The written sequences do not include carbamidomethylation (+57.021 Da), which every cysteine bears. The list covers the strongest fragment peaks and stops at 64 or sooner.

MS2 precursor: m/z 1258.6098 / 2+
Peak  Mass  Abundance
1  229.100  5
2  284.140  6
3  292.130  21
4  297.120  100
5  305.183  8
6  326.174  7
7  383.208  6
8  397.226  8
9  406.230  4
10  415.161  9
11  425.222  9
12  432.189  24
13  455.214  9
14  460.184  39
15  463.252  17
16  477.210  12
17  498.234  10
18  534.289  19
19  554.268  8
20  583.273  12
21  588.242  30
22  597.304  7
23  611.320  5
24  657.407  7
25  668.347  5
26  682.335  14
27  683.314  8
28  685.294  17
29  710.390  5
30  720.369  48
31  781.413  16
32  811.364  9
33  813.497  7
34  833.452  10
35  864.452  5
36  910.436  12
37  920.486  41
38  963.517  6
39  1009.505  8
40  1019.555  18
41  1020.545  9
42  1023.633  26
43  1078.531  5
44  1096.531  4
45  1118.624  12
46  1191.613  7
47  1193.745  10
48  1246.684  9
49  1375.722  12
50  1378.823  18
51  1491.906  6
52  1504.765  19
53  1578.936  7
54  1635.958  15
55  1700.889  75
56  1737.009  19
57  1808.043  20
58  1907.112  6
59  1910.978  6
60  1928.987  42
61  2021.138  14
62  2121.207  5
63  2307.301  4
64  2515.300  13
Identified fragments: 305.18 is y3 +TGK, 406.23 is y4 +T, 463.25 is y5 +G, 534.29 is y6 +A, 720.37 is y7 +W, 833.45 is y8 +I, 920.49 is y9 +S, 1019.56 is y10 +V, 1118.62 is y11 +V, 1246.68 is y12 +Q, 1375.72 is y13 +E, 1504.77 is y14 +E, 1700.89 is y16 +PV, 1928.99 is y18 +PM, 297.12 is b3 +(-17.03)-QGQ, 460.18 is b4 +Y, 588.24 is b5 +Q, 685.29 is b6 +P, 1910.98 is y18-H2O, 432.19 is a4, 229.10 is PM internal, 292.13 is QY internal, 326.17 is PVE internal, 425.22 is PMPV internal, 455.21 is PVEE internal, 477.21 is GQYQ internal, 554.27 is PMPVE internal, 583.27 is PVEEQ internal
Assignment: (-17.03)-QGQYQPMPVEEQVVSIWAGTTGK 99%
Calculated mass: 2515.2053 Da
Share of listed intensity explained: 65%
Stretches of unproven order: Q1-Q3, P8-V9, T21-K23

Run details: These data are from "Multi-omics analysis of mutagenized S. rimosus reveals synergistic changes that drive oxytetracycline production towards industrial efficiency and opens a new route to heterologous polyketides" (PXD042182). Species of origin: Streptomyces rimosus subsp. rimosus. The proteins had been digested by trypsin. Spectra from Q Exactive HF. These are deconvoluted peaks, so an ion of higher charge, the precursor included, can appear at its 1+ m/z.